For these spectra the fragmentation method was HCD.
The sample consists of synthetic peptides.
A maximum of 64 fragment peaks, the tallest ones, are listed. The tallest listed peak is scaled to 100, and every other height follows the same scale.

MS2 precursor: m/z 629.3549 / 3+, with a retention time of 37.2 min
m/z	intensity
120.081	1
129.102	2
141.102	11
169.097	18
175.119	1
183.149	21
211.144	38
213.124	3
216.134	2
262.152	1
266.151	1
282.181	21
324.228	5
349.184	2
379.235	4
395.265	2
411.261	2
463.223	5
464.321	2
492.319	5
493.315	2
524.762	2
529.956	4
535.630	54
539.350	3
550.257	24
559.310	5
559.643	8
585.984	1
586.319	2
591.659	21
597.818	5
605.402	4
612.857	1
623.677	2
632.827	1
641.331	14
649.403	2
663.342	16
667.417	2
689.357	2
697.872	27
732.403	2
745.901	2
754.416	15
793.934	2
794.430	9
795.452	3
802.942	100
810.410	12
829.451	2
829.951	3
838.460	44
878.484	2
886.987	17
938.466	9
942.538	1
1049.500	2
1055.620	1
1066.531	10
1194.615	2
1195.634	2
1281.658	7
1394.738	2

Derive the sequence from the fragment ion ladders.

Converting the precursor at m/z 629.3549 (3+) to neutral mass gives 1885.043 Da.

y series from the C-terminal end, starting value H2O + H+ (19.018):
y1 175.119: +156.101 = R
y2 262.152: +87.033 = S
y3 349.184: +87.032 = S
y4 463.223: +114.039 = N
y5 550.257: +87.034 = S
y6 663.342: +113.085 = L/I
y7 810.410: +147.068 = F
y8 938.466: +128.056 = Q
y9 1066.531: +128.065 = Q
y10 1194.615: +128.084 = K
y11 1281.658: +87.043 = S
y12 1394.738: +113.080 = L/I
Gap from the last y ion to MH+: 491.31 = an open gap

b series read N-terminus first; origin at a proton (1.007):
b2 211.144: +210.137 = a gap that may be L/I + P (this step gives no order)
b3 282.181: +71.037 = A
b4 379.235: +97.054 = P
b5 492.319: +113.084 = L/I
b6 605.402: +113.083 = L/I

These singly charged ions give only part of the sequence: [gap 210.137]APLLSKQQFLSNSSR. Mass does not tell L from I, so L stands for either.

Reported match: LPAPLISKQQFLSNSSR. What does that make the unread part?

LP accounts for the 210.137 gap (calc. 210.137).
Total: 1885.042 Da calculated, 1885.043 Da from the precursor.

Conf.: confident
Ion assignments:
  802.942 y14^2+
  535.630 y14^3+
  838.460 y15^2+
  211.144 b2
  697.872 y12^2+
  550.257 y5
  183.149 a2
  282.181 b3
  591.659 y16^3+
  169.097 int PA
  886.987 y16^2+
  663.342 y6
  754.416 y13^2+
  641.331 y11^2+
  810.410 y7
  141.102 int PA-CO
  1066.531 y9
  794.430 y14-NH3^2+
  938.466 y8
  559.643 y15^3+ iso1
  1281.658 y11
  559.310 y15^3+
  597.818 y10^2+
  492.319 b5
  324.228 int PLI
  463.223 y4
  379.235 b4
  605.402 b6
  829.951 y15-NH3^2+
  411.261 int PLIS
  524.762 y9-H2O^2+
  349.184 y3
  623.677 prec-NH3^3+
  689.357 y12-NH3^2+
  1394.738 y12
  793.934 y14-H2O^2+
  395.265 int APLI
  1194.615 y10
  464.321 a5
  829.451 y15-H2O^2+
  1049.500 y9-NH3
  216.134 int SK
  745.901 y13-NH3^2+
  667.417 int PLISKQ
  175.119 y1
  262.152 y2
  266.151 int PAP
  120.081 immonium F